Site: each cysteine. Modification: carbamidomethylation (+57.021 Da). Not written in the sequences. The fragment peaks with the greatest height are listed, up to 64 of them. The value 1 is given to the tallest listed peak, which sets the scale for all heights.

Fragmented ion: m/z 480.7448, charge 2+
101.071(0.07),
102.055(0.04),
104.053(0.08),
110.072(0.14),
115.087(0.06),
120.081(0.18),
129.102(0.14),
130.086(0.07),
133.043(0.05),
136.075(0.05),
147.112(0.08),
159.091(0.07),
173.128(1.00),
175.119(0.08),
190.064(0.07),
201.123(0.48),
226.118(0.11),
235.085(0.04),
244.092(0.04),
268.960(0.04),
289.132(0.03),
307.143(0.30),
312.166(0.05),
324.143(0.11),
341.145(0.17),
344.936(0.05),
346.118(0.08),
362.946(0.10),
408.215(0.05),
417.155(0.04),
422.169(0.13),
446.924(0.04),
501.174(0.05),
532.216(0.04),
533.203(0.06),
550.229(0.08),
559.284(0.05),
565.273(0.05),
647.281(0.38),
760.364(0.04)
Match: SLLPQDCK
Chance of being right: 99%
Modifications: only the fixed ones
Elemental formula: C40H69N11O14S
Monoisotopic mass: 959.4746 Da
Share of listed intensity explained: 72%
Backbone bonds with an ion: 6 of 7
Protein match: Plasma kallikrein (Klkb1, P26262)
Organism: Mus musculus
Specificity: one end was not made by the enzyme
Assignments: 101.071 is immonium Q, 129.102 is y1-18, 130.086 is y1-17, 133.043 is immonium C(cam), 147.112 is y1, 173.128 is a2, 201.123 is b2, 226.118 is internal-PQ, 244.092 is internal-QD, 289.132 is y2-18, 307.143 is y2, 324.143 is y5^2+, 341.145 is internal-PQD, 422.169 is y3, 501.174 is internal-PQDC, 532.216 is y4-18, 533.203 is y4-17, 550.229 is y4, 647.281 is y5, 760.364 is y6

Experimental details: Source species: Mus musculus. Sample details: strain: CD1; material: plasma; extract: heparin-bound fraction; health: normal pancreas. Protein cleavage by trypsin. Instrument for these spectra: Q Exactive.